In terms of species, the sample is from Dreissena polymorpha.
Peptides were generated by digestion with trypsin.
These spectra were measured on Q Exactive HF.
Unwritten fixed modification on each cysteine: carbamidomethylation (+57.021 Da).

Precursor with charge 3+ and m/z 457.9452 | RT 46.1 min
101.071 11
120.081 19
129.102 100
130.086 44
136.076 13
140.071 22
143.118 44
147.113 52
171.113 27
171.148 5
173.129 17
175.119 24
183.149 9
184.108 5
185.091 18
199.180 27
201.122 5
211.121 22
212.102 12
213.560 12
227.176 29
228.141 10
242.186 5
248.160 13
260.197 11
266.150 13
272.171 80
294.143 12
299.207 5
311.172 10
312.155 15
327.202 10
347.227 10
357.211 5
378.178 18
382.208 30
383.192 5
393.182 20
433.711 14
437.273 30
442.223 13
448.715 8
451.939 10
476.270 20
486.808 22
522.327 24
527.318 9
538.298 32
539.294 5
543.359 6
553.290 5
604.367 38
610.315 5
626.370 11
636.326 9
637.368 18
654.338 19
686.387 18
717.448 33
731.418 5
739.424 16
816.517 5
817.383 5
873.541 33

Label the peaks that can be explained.
a_1 101.071, y_1-H2O 129.102, y_1-NH3 130.086, y_1 147.113, b_2-H2O 212.102, y_2 248.160, b_3-H2O 311.172, b_3-NH3 312.155, internal VAVG 327.202, y_3 347.227, internal KEV 357.211, b_4-H2O 382.208, b_4-NH3 383.192, y_8 2+ 437.273, prec-H2O 3+ 451.939, y_4 476.270, y_9 2+ 486.808, y_10 2+ 522.327, b_6-H2O 538.298, y_5 604.367, b_7-H2O 637.368, y_6 717.448, y_7 816.517, y_8 873.541

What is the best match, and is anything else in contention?
QTVAVGVIKEVTK
Probability: 99%

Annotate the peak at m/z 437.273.
The peak at m/z 437.273 is y_8 2+: the last 8 residues (GVIKEVTK), charge 2+.

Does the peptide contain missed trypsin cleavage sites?
n = 1; after K9.

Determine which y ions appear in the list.
y1, y2, y3, y4, y5, y6, y7, y8, y9 and y10.